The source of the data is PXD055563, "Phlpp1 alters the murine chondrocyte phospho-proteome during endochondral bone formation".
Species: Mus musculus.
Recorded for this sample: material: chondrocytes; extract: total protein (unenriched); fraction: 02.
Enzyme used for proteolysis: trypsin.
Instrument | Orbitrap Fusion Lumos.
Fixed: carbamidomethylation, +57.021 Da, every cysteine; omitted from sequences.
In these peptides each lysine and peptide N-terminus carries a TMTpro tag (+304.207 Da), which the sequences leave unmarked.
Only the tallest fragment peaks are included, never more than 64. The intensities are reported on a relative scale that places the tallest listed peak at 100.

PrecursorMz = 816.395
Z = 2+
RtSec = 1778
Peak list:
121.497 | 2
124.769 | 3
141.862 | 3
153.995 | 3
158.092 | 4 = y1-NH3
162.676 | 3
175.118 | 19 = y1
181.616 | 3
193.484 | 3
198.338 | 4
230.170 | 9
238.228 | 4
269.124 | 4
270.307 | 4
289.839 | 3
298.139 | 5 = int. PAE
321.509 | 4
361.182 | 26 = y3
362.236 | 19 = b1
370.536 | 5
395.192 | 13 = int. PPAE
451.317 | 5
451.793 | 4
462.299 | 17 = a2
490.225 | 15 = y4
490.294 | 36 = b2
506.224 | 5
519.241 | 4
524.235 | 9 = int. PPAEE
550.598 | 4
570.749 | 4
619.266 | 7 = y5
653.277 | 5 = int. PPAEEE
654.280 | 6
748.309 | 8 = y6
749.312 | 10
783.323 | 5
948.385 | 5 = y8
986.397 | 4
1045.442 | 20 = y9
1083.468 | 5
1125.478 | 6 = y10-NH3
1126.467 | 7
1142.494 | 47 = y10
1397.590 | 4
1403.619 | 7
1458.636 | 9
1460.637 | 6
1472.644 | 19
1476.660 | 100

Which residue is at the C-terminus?
The residue is arginine (R).

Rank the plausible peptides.
GQPPAEEEEGER, probability 99%